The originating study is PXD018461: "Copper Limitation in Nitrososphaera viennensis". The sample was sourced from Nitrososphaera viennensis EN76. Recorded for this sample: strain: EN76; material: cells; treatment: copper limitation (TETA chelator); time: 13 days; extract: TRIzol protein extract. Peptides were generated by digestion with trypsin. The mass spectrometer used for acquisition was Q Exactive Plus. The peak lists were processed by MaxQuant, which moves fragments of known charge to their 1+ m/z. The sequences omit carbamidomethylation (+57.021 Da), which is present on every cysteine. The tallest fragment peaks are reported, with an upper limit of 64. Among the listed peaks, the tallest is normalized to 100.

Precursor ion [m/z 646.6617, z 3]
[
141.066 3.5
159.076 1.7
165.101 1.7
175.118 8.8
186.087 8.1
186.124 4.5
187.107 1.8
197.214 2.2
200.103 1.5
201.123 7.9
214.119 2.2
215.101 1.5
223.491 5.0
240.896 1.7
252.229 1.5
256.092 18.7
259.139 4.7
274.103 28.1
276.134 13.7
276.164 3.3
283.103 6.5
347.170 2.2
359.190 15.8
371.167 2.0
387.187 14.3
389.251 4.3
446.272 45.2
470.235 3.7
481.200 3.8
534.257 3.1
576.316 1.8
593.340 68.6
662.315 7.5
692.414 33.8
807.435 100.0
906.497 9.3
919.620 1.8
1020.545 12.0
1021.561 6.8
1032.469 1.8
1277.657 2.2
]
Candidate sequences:
1. ASDIFQAGQNVDVFGITR [high, 99%]
Mods: none; Monoisotopic mass: 1936.9643 Da; Precursor error: -0.5 ppm; Cleavages seen: 14 of 17; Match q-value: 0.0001
Fragment annotation:
175.118 y1 +R
276.164 y2 +T
389.251 y3 +I
446.272 y4 +G
593.340 y5 +F
692.414 y6 +V
807.435 y7 +D
906.497 y8 +V
1020.545 y9 +N
159.076 b2 +AS
274.103 b3 +D
387.187 b4 +I
534.257 b5 +F
662.315 b6 +Q
1032.469 b10
259.139 y2-NH3
186.124 y3-H2O²⁺
576.316 y5-NH3
141.066 b2-H2O
256.092 b3-H2O
359.190 a4
186.087 GQ internal
187.107 VD-CO internal
200.103 QA internal
214.119 NV internal
215.101 VD internal
276.134 FQ internal
347.170 FQA internal
371.167 AGQN internal